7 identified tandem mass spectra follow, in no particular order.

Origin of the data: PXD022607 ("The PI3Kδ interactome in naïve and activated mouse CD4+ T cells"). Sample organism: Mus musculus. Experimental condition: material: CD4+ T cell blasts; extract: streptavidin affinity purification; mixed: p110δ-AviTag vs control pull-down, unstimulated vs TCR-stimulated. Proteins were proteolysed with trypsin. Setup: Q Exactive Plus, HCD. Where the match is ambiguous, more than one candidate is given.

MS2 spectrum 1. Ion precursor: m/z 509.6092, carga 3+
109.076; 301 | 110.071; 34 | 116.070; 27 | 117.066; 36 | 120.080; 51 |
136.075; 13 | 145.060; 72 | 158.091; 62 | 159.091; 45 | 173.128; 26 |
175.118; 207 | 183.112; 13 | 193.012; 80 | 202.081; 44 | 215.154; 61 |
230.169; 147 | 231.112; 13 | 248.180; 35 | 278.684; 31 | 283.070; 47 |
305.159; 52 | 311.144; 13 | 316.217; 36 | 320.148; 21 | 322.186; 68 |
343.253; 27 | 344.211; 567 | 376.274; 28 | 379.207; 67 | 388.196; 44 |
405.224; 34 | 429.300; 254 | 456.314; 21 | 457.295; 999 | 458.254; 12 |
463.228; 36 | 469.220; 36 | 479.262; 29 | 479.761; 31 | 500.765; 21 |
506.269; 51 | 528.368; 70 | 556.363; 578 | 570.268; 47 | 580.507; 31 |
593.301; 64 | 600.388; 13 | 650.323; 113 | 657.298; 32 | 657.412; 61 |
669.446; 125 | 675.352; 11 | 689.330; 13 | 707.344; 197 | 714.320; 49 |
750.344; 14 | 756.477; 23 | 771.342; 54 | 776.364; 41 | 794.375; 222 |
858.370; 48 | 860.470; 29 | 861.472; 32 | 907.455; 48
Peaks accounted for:
  175.118 y1 +R
  322.186 y2 +F
  469.220 y3 +M[+15.9949]
  570.268 y4 +T
  657.298 y5 +S
  714.320 y6 +G
  771.342 y7 +G
  858.370 y8 +S
  344.211 b1 +[+229.1629]-N
  457.295 b2 +I
  556.363 b3 +V
  669.446 b4 +L
  756.477 b5 +S
  158.091 y1-NH3
  305.159 y2-NH3
  405.224 y3-CH4SO
  506.269 y4-CH4SO
  593.301 y5-CH4SO
  320.148 y5-H2O²⁺
  650.323 y6-CH4SO
  707.344 y7-CH4SO
  794.375 y8-CH4SO
  907.455 y9-CH4SO
  316.217 a1
  429.300 a2
  528.368 a3
  117.066 int(SG-CO)
  145.060 int(SG)
  202.081 int(SGG)
  120.080 immonium F
  230.169 tag ion
Putative IDs:
* [+229.1629]-NIVLSGGSTM[+15.9949]FR - 0.99

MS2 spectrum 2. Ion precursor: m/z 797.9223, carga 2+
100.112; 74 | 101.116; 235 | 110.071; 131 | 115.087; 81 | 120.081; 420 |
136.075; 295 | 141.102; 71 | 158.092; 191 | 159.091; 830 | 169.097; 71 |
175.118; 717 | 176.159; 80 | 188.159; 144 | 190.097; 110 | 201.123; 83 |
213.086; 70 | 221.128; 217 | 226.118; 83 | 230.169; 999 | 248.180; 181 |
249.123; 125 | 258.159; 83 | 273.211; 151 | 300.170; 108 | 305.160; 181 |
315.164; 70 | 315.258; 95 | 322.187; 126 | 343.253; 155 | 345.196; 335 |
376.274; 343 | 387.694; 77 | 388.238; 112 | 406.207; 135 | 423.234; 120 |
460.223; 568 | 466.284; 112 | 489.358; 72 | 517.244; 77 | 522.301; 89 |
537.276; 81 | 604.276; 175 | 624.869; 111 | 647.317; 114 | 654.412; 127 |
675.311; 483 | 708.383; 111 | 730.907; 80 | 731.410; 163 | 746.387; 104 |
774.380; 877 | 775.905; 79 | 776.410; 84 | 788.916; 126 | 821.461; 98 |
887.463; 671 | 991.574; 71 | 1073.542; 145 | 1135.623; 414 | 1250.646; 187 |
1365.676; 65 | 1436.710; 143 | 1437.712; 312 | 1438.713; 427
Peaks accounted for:
  175.118 y1 +R
  322.187 y2 +F
  423.234 y3 +T
  522.301 y4 +V
  708.383 y5 +W
  821.461 y6 +I
  991.574 y8 +AV
  1135.623 y10 +GS
  1250.646 y11 +D
  345.196 b1 +[+229.1629]-D
  460.223 b2 +D
  517.244 b3 +G
  604.276 b4 +S
  675.311 b5 +A
  774.380 b6 +V
  887.463 b7 +I
  1073.542 b8 +W
  158.092 y1-NH3
  305.160 y2-NH3
  406.207 y3-NH3
  647.317 a5
  746.387 a6
  788.916 parent-H2O²⁺
  201.123 int(VT)
  221.128 int(TF-CO)
  249.123 int(TF)
  300.170 int(IW)
  315.164 int(GSAV)
  120.081 immonium F
  159.091 immonium W
  230.169 tag ion
Putative IDs:
* [+229.1629]-DDGSAVIWVTFR - 0.99

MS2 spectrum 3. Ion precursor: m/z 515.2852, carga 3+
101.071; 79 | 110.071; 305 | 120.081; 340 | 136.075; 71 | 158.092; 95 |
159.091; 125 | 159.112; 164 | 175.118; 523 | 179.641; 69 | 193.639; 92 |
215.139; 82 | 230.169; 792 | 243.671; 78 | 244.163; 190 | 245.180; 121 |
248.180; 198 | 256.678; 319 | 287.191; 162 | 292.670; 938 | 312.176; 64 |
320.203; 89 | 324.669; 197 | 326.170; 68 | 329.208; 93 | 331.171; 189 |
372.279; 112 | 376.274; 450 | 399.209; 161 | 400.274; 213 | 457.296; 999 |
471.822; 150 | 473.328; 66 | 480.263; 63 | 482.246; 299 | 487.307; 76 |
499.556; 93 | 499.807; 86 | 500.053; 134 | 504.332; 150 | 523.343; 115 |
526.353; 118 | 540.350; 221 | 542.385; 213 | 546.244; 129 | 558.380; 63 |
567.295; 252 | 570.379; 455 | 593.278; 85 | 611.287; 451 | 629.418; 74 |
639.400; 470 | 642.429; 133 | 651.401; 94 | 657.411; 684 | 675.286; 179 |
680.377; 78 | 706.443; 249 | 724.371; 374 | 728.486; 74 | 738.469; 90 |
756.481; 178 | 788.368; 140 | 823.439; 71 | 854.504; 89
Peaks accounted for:
  175.118 y1 +R
  312.176 y2 +H
  399.209 y3 +S
  546.244 y4 +M[+15.9949]
  675.286 y5 +E
  788.368 y6 +L
  287.191 b1 +[+229.1629]-G
  400.274 b2 +L
  457.296 b3 +G
  570.379 b4 +I
  657.411 b5 +S
  756.481 b6 +V
  158.092 y1-NH3
  482.246 y4-CH4SO
  611.287 y5-CH4SO
  724.371 y6-CH4SO
  823.439 y7-CH4SO
  639.400 b5-H2O
  738.469 b6-H2O
  372.279 a2
  542.385 a4
  629.418 a5
  728.486 a6
  110.071 immonium H
  230.169 tag ion
Putative IDs:
* [+229.1629]-GLGISVLEM[+15.9949]SHR - 0.99

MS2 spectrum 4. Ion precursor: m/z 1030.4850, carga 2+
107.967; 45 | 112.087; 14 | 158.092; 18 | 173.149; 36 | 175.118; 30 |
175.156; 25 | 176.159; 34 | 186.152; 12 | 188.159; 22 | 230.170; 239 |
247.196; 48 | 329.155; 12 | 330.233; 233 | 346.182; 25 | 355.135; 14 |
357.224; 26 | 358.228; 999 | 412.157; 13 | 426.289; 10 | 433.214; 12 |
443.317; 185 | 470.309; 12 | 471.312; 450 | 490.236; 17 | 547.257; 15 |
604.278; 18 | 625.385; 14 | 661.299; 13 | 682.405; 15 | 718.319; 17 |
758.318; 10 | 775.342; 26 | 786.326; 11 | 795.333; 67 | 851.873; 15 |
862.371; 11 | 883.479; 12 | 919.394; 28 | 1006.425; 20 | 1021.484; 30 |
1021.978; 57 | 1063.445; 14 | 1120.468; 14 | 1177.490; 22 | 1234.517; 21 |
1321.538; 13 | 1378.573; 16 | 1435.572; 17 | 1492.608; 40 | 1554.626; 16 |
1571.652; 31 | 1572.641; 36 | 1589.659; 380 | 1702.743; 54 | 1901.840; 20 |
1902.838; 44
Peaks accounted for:
  175.118 y1 +R
  346.182 y4 +GGG
  433.214 y5 +S
  490.236 y6 +G
  547.257 y7 +G
  604.278 y8 +G
  661.299 y9 +G
  718.319 y10 +G
  775.342 y11 +G
  862.371 y12 +S
  919.394 y13 +G
  1006.425 y14 +S
  1063.445 y15 +G
  1120.468 y16 +G
  1177.490 y17 +G
  1234.517 y18 +G
  1321.538 y19 +S
  1378.573 y20 +G
  1492.608 y22 +GG
  1589.659 y23 +P
  795.333 y23²⁺
  1702.743 y24 +I
  851.873 y24²⁺
  358.228 b1 +[+229.1629]-Q
  471.312 b2 +I
  625.385 b4 +PG
  682.405 b5 +G
  883.479 b8 +GSG
  158.092 y1-NH3
  329.155 y4-NH3
  758.318 y11-NH3
  1571.652 y23-H2O
  1572.641 y23-NH3
  786.326 y23-H2O²⁺
  330.233 a1
  443.317 a2
  1021.484 parent-H2O²⁺
  1021.978 parent-NH3²⁺
  112.087 immonium R-NH3
  230.170 tag ion
Putative IDs:
* [+229.1629]-QIPGGGSGGGGSGSGGGGGGSGGGR - 0.99

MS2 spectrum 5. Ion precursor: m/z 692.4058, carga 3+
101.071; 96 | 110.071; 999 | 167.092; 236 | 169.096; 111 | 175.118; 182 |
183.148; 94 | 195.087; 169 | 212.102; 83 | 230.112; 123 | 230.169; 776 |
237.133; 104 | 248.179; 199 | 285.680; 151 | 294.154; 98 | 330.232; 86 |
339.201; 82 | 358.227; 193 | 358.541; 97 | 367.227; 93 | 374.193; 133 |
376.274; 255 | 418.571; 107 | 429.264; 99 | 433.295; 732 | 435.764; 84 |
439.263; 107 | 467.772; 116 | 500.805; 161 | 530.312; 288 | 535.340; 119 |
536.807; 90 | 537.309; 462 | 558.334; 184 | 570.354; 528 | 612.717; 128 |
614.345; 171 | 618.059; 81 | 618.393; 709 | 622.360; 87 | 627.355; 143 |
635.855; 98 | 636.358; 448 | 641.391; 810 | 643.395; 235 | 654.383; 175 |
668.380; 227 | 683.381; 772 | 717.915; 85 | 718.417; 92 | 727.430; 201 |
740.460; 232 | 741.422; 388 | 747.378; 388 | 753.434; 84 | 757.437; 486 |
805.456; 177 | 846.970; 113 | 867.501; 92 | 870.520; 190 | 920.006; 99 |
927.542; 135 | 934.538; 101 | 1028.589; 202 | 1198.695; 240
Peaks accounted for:
  376.274 y1 +K[+229.1629]
  433.295 y2 +G
  570.354 y3 +H
  285.680 y3²⁺
  641.391 y4 +A
  740.460 y5 +V
  439.263 y6²⁺ +H
  934.538 y7 +G
  467.772 y7²⁺
  358.227 b1 +[+229.1629]-Q
  429.264 b2 +A
  530.312 b3 +T
  643.395 b4 +I
  757.437 b5 +N
  870.520 b6 +I
  927.542 b7 +G
  1028.589 b8 +T
  1198.695 b10 +IG
  668.380 b11²⁺ +H
  717.915 b12²⁺ +V
  753.434 b13²⁺ +A
  330.232 a1
  167.092 int(GH-CO)
  195.087 int(GH)
  237.133 int(HV)
  294.154 int(GHV)
  101.071 immonium Q
  110.071 immonium H
  230.169 tag ion
  718.417 b12²⁺ iso1
Putative IDs:
* [+229.1629]-QATINIGTIGHVAHGK[+229.1629] - 0.99

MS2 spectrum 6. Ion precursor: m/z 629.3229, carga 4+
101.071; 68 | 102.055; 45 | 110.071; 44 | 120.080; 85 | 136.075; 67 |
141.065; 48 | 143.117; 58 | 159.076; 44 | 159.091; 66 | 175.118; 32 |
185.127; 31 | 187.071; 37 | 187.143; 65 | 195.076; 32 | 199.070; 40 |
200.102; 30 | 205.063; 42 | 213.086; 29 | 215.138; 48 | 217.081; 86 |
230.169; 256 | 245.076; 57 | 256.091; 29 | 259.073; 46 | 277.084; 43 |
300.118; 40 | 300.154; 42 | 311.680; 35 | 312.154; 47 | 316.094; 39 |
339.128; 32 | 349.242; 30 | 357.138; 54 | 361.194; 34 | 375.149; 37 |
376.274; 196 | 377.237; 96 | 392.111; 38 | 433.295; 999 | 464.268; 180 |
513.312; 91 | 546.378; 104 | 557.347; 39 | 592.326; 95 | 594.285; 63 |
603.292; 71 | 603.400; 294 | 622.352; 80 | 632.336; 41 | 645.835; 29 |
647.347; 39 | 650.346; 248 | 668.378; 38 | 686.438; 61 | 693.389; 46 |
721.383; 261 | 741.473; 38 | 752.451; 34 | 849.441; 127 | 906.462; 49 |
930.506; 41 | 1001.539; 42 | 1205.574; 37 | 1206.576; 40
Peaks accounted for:
  376.274 y1 +K[+229.1629]
  433.295 y2 +G
  546.378 y3 +L
  603.400 y4 +G
  377.237 b1 +[+229.1629]-F
  464.268 b2 +S
  650.346 b3 +W
  721.383 b4 +A
  849.441 b5 +Q
  906.462 b6 +G
  686.438 y5-CH4SO
  930.506 y7-CH4SO
  1001.539 y8-CH4SO
  632.336 b3-H2O
  1205.574 b9-H2O
  349.242 a1
  622.352 a3
  693.389 a4
  141.065 int(GT-H2O)
  159.076 int(GT)
  185.127 int(LA)
  187.071 int(AD)
  187.143 int(TI-CO)
  199.070 int(TD-H2O)
  200.102 int(AQ)
  205.063 int(M[+15.9949]G)
  215.138 int(TI)
  217.081 int(TD)
  245.076 int(DE)
  259.073 int(EM[+15.9949]-H2O)
  277.084 int(EM[+15.9949])
  300.154 int(LAD)
  375.149 int(GTDT)
  392.111 int(DEM[+15.9949])
  101.071 immonium Q
  102.055 immonium E
  120.080 immonium F
  159.091 immonium W
  230.169 tag ion
  1206.576 b9-H2O iso1
Putative IDs:
* [+229.1629]-FSWAQGTDTILADEM[+15.9949]GLGK[+229.1629] - 0.90

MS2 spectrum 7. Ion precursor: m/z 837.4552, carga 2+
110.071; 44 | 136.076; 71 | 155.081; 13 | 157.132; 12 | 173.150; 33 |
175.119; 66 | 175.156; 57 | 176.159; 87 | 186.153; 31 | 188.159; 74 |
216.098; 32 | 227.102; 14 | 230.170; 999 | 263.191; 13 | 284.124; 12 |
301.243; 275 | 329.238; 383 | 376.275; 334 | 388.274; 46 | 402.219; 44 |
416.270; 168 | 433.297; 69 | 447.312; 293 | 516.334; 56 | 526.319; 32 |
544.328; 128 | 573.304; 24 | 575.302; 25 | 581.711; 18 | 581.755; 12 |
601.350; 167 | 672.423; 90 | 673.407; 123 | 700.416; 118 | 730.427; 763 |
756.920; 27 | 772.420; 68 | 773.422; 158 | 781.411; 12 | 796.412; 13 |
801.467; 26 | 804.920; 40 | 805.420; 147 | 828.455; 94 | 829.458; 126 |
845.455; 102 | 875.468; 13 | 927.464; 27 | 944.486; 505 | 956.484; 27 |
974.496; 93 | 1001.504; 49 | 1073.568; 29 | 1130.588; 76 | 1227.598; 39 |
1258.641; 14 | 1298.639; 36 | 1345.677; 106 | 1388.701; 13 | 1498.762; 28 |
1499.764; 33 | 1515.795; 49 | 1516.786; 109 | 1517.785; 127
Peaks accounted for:
  376.275 y1 +K[+229.1629]
  447.312 y2 +A
  673.407 y4 +PE
  730.427 y5 +G
  845.455 y6 +D
  974.496 y7 +E
  1073.568 y8 +V
  1130.588 y9 +G
  1258.641 y10 +Q
  1345.677 y11 +S
  329.238 b1 +[+229.1629]-V
  416.270 b2 +S
  544.328 b3 +Q
  601.350 b4 +G
  700.416 b5 +V
  829.458 b6 +E
  944.486 b7 +D
  1001.504 b8 +G
  1227.598 b10 +PE
  1298.639 b11 +A
  956.484 y7-H2O
  526.319 b3-H2O
  927.464 b7-NH3
  301.243 a1
  388.274 a2
  516.334 a3
  672.423 a5
  801.467 a6
  828.455 parent-H2O²⁺
  155.081 int(GP)
  216.098 int(SQ)
  227.102 int(PE)
  284.124 int(GPE)
  230.170 tag ion
Putative IDs:
* [+229.1629]-VSQGVEDGPEAK[+229.1629] - 0.99